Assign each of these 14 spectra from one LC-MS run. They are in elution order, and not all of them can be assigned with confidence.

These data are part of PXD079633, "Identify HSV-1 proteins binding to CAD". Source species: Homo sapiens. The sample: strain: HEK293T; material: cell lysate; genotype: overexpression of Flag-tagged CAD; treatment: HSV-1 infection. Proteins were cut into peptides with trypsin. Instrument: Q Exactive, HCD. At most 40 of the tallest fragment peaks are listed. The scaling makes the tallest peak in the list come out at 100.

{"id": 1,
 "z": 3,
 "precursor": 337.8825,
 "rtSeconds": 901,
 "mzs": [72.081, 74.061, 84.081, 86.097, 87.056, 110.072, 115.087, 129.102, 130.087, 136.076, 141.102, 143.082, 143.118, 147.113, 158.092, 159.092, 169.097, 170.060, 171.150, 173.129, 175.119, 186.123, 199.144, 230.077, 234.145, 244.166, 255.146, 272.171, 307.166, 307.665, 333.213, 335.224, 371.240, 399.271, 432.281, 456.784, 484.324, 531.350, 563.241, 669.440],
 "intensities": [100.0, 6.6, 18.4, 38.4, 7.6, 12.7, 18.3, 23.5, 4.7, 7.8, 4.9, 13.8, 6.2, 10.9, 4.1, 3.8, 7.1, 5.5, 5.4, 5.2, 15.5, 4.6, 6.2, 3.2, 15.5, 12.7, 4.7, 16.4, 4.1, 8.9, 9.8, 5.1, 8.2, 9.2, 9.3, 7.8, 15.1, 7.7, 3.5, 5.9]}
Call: VDKK[Carbamidomethyl]IVPR
Est. probability: 75%
What each peak is: {"175.12": "y1+", "272.17": "y2+", "371.24": "y3+", "186.12": "y3++", "484.32": "y4+", "669.44": "y5+", "335.22": "y5++", "399.27": "y6++", "456.78": "y7++", "158.09": "y1-NH3+", "255.15": "y2-NH3+", "72.08": "imm(V)", "84.08": "imm(K-NH3)", "86.10": "imm(L/I)"}

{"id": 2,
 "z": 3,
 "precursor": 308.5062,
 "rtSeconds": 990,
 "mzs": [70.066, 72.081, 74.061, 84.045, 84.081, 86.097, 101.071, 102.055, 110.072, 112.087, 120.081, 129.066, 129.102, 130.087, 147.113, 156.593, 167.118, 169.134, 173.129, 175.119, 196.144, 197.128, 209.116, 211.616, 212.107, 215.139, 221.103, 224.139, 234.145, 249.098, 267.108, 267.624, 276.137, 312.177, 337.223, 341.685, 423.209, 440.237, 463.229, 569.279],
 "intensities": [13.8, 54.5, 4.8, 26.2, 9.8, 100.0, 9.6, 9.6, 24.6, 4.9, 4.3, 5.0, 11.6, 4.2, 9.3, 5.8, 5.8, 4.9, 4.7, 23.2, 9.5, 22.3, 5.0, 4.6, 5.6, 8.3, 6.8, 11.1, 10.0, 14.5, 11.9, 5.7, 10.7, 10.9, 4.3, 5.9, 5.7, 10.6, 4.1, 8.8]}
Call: QLLEQHR
Est. probability: 99%
Molecular formula: C39H66N14O12
Matched intensity: 54%
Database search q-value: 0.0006
What each peak is: {"175.12": "y1+", "312.18": "y2+", "156.59": "y2++", "440.24": "y3+", "569.28": "y4+", "341.69": "y5++", "423.21": "y3-NH3+", "212.11": "y3-NH3++", "276.14": "y4-H2O++", "224.14": "b2-H2O+", "337.22": "b3-H2O+", "101.07": "a1+", "84.05": "imm(E-H2O)", "86.10": "imm(L/I)", "102.06": "imm(E)", "110.07": "imm(H)", "112.09": "imm(R-NH3)"}

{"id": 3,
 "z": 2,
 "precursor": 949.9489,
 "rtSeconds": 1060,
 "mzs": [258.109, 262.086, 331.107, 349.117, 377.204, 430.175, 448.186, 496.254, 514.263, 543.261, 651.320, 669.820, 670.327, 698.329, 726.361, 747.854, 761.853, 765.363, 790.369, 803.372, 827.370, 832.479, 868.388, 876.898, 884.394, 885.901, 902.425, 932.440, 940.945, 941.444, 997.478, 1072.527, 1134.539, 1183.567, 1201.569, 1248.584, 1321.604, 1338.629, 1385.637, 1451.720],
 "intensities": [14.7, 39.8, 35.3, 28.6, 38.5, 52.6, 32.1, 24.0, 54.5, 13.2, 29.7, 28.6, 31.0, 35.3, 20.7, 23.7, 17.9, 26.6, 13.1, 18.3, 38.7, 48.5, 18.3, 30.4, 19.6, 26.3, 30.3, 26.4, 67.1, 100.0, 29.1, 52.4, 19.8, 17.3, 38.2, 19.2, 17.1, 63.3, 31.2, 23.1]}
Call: TC[Carbamidomethyl]SVLHEGLHNHHTEK
Est. probability: 99%
Molecular formula: C79H123N27O26S
Matched intensity: 88%
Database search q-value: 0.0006
What each peak is: {"377.20": "y3+", "514.26": "y4+", "651.32": "y5+", "765.36": "y6+", "902.43": "y7+", "1072.53": "y9+", "1201.57": "y10+", "1338.63": "y11+", "669.82": "y11++", "1451.72": "y12+", "726.36": "y12++", "262.09": "b2+", "349.12": "b3+", "448.19": "b4+", "698.33": "b6+", "827.37": "b7+", "884.39": "b8+", "997.48": "b9+", "1134.54": "b10+", "1248.58": "b11+", "1385.64": "b12+", "761.85": "b13++", "876.90": "b15++", "496.25": "y4-H2O+", "1183.57": "y10-H2O+", "1321.60": "y11-NH3+", "331.11": "b3-H2O+", "430.18": "b4-H2O+", "543.26": "b5-H2O+", "803.37": "b14-H2O++", "868.39": "b15-NH3++", "940.95": "precursor-H2O++", "941.44": "precursor-NH3++", "670.33": "y11++ M+1"}

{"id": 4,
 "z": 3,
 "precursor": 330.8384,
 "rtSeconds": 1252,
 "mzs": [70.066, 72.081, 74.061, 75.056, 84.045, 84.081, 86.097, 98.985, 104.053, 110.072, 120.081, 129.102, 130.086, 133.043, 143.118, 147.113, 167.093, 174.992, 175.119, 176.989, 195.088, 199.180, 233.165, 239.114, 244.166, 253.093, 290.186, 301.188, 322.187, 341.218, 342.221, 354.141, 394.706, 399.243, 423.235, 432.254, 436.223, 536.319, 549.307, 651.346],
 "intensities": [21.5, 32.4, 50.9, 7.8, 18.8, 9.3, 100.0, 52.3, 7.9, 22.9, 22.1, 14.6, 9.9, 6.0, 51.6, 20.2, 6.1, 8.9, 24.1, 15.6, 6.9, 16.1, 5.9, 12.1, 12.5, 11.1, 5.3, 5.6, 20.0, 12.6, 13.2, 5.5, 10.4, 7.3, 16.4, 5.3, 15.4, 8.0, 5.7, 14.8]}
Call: TTHDLTFR
Est. probability: 99%
Molecular formula: C43H67N13O14
Matched intensity: 47%
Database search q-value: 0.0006
What each peak is: {"175.12": "y1+", "322.19": "y2+", "423.24": "y3+", "536.32": "y4+", "651.35": "y5+", "394.71": "y6++", "436.22": "y7-H2O++", "74.06": "a1+", "239.11": "internal-TH", "253.09": "internal-HD", "354.14": "internal-THD", "86.10": "imm(L/I)", "110.07": "imm(H)", "120.08": "imm(F)"}

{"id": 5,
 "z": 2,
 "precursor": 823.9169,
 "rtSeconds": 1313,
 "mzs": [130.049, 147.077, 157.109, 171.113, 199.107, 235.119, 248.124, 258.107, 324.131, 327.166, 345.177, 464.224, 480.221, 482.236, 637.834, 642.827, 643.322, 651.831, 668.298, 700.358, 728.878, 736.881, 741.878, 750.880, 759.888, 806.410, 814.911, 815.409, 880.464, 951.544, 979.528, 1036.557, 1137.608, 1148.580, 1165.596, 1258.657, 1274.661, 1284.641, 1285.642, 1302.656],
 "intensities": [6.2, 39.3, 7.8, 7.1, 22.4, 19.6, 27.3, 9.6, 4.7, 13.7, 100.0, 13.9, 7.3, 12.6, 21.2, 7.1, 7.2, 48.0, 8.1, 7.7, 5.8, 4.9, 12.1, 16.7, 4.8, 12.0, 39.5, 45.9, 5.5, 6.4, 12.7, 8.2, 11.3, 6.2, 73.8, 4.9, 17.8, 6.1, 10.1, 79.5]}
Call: RPVINAGDGVGEHPTQ
Est. probability: 90%
Molecular formula: C69H111N23O24
Matched intensity: 89%
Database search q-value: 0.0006
What each peak is: {"147.08": "y1+", "248.12": "y2+", "345.18": "y3+", "482.24": "y4+", "668.30": "y6+", "880.46": "b9+", "979.53": "b10+", "1036.56": "b11+", "1165.60": "b12+", "1302.66": "b13+", "651.83": "b13++", "700.36": "b14++", "750.88": "b15++", "130.05": "y1-NH3+", "327.17": "y3-H2O+", "464.22": "y4-H2O+", "806.41": "b8-NH3+", "1148.58": "b12-NH3+", "1284.64": "b13-H2O+", "642.83": "b13-H2O++", "643.32": "b13-NH3++", "741.88": "b15-H2O++", "1137.61": "a12+", "1274.66": "a13+", "814.91": "precursor-H2O++", "815.41": "precursor-NH3++", "171.11": "internal-PT-CO", "199.11": "internal-PT", "235.12": "internal-HP", "324.13": "internal-GEH"}

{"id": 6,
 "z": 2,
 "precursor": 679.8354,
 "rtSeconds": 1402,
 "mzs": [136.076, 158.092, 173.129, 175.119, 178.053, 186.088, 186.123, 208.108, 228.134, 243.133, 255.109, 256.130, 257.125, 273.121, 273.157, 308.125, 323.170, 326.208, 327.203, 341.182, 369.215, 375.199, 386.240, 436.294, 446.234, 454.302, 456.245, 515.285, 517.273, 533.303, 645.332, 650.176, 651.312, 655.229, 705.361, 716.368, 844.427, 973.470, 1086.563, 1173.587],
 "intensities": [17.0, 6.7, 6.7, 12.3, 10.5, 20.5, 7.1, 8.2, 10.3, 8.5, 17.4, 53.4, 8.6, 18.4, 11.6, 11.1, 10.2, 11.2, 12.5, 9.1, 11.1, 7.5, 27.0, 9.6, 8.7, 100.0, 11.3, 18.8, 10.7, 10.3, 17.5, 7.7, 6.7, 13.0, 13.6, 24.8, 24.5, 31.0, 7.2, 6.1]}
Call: ANSLEQAQAAAER
Est. probability: 99%
Molecular formula: C54H91N19O22
Matched intensity: 35%
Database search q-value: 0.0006
What each peak is: {"175.12": "y1+", "375.20": "y3+", "446.23": "y4+", "517.27": "y5+", "645.33": "y6+", "323.17": "y6++", "716.37": "y7+", "844.43": "y8+", "973.47": "y9+", "1086.56": "y10+", "1173.59": "y11+", "186.09": "b2+", "273.12": "b3+", "255.11": "b3-H2O+", "158.09": "a2+"}

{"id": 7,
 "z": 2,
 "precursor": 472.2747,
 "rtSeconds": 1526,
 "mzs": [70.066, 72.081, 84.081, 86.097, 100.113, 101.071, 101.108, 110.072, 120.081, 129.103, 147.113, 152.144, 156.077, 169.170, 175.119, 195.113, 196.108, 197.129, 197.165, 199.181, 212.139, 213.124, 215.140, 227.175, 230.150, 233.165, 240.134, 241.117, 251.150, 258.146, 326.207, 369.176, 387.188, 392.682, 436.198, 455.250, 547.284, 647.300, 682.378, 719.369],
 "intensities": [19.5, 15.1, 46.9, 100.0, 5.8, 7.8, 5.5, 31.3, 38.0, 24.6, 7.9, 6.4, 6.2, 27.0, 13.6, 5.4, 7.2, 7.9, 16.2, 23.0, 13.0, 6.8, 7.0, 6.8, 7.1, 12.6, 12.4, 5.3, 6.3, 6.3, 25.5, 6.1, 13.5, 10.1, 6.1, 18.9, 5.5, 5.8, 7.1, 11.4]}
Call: no reliable match

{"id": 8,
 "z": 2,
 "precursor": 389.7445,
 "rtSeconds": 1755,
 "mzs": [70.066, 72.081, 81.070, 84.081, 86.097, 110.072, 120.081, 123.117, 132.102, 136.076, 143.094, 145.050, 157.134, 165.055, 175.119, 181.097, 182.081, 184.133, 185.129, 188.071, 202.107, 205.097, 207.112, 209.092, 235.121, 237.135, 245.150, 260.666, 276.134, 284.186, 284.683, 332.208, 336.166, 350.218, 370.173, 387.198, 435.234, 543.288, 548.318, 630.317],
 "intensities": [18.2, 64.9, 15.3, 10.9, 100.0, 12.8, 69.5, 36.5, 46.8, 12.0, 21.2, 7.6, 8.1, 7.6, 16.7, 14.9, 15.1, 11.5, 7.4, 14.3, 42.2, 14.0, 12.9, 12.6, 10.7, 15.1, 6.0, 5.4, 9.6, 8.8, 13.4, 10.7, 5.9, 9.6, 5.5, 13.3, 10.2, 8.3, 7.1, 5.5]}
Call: TPHVLVL
Est. probability: 50%
What each peak is: {"132.10": "y1+", "336.17": "b3+", "435.23": "b4+", "548.32": "b5+", "181.10": "b2-H2O+", "350.22": "internal-HVL", "70.07": "imm(P)", "72.08": "imm(V)", "86.10": "imm(L/I)", "110.07": "imm(H)"}

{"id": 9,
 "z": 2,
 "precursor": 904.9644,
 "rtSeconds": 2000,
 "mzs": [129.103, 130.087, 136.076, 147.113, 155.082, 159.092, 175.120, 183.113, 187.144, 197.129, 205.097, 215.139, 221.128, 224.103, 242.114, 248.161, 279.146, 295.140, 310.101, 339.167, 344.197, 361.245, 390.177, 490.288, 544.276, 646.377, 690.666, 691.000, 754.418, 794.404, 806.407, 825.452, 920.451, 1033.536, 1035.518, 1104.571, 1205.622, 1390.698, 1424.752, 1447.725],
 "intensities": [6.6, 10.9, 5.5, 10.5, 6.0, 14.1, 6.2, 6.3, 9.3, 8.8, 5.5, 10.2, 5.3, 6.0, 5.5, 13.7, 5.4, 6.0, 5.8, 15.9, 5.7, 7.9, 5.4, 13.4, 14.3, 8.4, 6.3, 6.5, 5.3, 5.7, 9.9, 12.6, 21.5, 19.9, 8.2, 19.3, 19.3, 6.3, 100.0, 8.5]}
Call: LTFGGQTALNC[Carbamidomethyl]GVELTK
Est. probability: 99%
Molecular formula: C78H129N21O26S
Matched intensity: 50%
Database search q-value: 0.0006
What each peak is: {"147.11": "y1+", "248.16": "y2+", "361.25": "y3+", "490.29": "y4+", "646.38": "y6+", "806.41": "y7+", "920.45": "y8+", "1033.54": "y9+", "1104.57": "y10+", "1205.62": "y11+", "1390.70": "y13+", "1447.73": "y14+", "215.14": "b2+", "129.10": "y1-H2O+", "130.09": "y1-NH3+", "544.28": "y10-NH3++", "197.13": "b2-H2O+", "344.20": "b3-H2O+", "187.14": "a2+", "205.10": "internal-FG", "390.18": "internal-FGGQ"}

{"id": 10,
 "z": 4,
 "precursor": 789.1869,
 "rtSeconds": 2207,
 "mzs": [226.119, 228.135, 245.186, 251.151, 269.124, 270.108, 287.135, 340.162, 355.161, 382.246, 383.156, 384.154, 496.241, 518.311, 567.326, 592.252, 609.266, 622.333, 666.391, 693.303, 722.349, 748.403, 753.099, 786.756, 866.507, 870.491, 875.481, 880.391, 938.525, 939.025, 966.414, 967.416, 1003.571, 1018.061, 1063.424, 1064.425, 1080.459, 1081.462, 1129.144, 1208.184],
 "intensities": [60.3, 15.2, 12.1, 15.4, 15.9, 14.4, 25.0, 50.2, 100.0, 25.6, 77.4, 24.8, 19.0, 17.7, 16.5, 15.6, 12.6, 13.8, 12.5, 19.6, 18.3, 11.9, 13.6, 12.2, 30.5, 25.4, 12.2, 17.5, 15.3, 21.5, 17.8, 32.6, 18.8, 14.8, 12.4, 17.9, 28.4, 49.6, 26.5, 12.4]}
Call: QASPQNLGTPGLLHPQTSPLLHSLVGQHIL
Est. probability: 90%
Molecular formula: C141H229N41O41
Matched intensity: 38%
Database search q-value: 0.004
What each peak is: {"245.19": "y2+", "382.25": "y3+", "567.33": "y5+", "666.39": "y6+", "866.51": "y8+", "1003.57": "y9+", "870.49": "y16++", "939.03": "y17++", "1129.14": "y21++", "753.10": "y21+++", "1208.18": "y23++", "287.14": "b3+", "269.12": "b3-H2O+", "270.11": "b3-NH3+", "609.27": "b6-NH3+", "722.35": "b7-NH3+", "340.16": "internal-PQN", "518.31": "internal-PGLLH"}

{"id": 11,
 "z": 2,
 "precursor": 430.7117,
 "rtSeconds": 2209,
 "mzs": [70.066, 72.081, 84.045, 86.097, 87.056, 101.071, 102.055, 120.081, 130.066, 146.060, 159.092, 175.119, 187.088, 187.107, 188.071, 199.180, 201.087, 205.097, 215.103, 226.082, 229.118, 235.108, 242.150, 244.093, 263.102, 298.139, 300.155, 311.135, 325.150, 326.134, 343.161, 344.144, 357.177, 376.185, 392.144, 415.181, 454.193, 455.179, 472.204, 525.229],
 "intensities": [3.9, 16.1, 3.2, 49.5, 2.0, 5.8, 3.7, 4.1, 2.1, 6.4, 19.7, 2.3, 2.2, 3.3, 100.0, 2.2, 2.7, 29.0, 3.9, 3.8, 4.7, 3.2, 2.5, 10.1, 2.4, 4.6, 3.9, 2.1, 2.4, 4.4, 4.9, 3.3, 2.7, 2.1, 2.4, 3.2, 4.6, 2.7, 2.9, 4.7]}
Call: QDVEALW
Est. probability: 95%
Molecular formula: C39H57N9O13
Matched intensity: 57%
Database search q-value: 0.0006
What each peak is: {"205.10": "y1+", "244.09": "b2+", "343.16": "b3+", "472.20": "b4+", "187.09": "y1-H2O+", "226.08": "b2-H2O+", "325.15": "b3-H2O+", "326.13": "b3-NH3+", "454.19": "b4-H2O+", "455.18": "b4-NH3+", "525.23": "b5-H2O+", "101.07": "a1+", "187.11": "internal-DV-CO", "201.09": "internal-EA", "215.10": "internal-DV", "229.12": "internal-VE", "300.16": "internal-VEA", "344.14": "internal-DVE", "415.18": "internal-DVEA", "72.08": "imm(V)", "84.05": "imm(E-H2O)", "86.10": "imm(L/I)", "102.06": "imm(E)", "159.09": "imm(W)"}

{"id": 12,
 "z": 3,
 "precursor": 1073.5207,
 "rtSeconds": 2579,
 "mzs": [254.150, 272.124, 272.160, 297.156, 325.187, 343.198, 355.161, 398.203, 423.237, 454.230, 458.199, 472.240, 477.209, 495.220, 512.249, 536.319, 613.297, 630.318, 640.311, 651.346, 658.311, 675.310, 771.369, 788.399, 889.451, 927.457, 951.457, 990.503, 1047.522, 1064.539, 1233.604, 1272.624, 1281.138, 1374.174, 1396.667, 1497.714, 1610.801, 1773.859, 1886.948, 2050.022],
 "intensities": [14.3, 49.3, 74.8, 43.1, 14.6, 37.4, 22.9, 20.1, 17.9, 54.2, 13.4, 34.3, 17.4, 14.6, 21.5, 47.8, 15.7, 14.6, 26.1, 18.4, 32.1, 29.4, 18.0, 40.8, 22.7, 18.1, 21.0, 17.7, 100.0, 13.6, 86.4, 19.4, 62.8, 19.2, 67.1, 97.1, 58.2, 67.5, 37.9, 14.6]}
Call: TVAAEWPAQTNYLYLTYWGTTHDLTFR
Est. probability: 99%
Molecular formula: C151H212N36O43
Matched intensity: 87%
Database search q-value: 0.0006
What each peak is: {"423.24": "y3+", "536.32": "y4+", "651.35": "y5+", "788.40": "y6+", "889.45": "y7+", "990.50": "y8+", "1047.52": "y9+", "1233.60": "y10+", "1396.67": "y11+", "1497.71": "y12+", "1610.80": "y13+", "1773.86": "y14+", "1886.95": "y15+", "2050.02": "y16+", "1281.14": "y21++", "1374.17": "y22++", "272.16": "b3+", "343.20": "b4+", "472.24": "b5+", "771.37": "y6-NH3+", "1272.62": "y21-NH3++", "254.15": "b3-H2O+", "325.19": "b4-H2O+", "454.23": "b5-H2O+", "640.31": "b6-H2O+", "272.12": "internal-AAE", "297.16": "internal-PAQ", "398.20": "internal-PAQT", "512.25": "internal-PAQTN", "675.31": "internal-PAQTNY"}

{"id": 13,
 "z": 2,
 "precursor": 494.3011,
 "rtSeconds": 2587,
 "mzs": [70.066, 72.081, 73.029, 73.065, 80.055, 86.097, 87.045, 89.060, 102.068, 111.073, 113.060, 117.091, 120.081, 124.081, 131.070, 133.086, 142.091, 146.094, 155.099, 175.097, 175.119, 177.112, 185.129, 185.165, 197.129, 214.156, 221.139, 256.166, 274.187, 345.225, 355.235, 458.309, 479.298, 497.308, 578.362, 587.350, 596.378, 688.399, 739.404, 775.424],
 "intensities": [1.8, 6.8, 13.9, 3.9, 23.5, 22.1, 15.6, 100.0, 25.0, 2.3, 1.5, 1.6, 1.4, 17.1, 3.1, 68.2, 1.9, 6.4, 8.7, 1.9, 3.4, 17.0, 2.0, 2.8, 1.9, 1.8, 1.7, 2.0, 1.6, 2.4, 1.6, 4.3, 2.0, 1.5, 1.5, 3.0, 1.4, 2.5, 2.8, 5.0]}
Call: VLSTELAVR
Est. probability: 90%
Molecular formula: C43H78N12O14
Matched intensity: 14%
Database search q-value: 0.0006
What each peak is: {"175.12": "y1+", "274.19": "y2+", "345.23": "y3+", "458.31": "y4+", "587.35": "y5+", "688.40": "y6+", "775.42": "y7+", "185.17": "a2+", "72.08": "imm(V)", "86.10": "imm(L/I)"}

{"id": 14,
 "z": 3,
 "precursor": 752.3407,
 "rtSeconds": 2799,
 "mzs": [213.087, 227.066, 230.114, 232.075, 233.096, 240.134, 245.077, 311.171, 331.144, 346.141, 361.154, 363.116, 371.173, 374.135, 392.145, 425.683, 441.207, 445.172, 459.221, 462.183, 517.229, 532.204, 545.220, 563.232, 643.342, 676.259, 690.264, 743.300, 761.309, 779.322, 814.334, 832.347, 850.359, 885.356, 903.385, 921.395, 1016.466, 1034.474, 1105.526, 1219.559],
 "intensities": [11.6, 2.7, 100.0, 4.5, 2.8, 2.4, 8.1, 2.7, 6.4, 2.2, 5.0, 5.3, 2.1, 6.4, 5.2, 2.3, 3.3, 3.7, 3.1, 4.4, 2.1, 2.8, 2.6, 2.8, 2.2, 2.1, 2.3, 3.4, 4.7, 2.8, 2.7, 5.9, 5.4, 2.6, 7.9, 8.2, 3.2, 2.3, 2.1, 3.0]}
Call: EDFASGTAAALAGGITMVC[Carbamidomethyl]AMPN
Est. probability: 90%
Molecular formula: C94H151N25O33S3
Matched intensity: 84%
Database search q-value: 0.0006
What each peak is: {"230.11": "y2+", "361.15": "y3+", "245.08": "b2+", "392.15": "b3+", "779.32": "b8+", "850.36": "b9+", "921.40": "b10+", "1034.47": "b11+", "1105.53": "b12+", "1219.56": "b14+", "213.09": "y2-NH3+", "227.07": "b2-H2O+", "374.14": "b3-H2O+", "445.17": "b4-H2O+", "532.20": "b5-H2O+", "761.31": "b8-H2O+", "832.35": "b9-H2O+", "903.39": "b10-H2O+", "1016.47": "b11-H2O+", "232.08": "internal-C[Carbamidomethyl]A", "233.10": "internal-TM", "331.14": "internal-VC[Carbamidomethyl]A", "363.12": "internal-C[Carbamidomethyl]AM", "462.18": "internal-MVC[Carbamidomethyl]A"}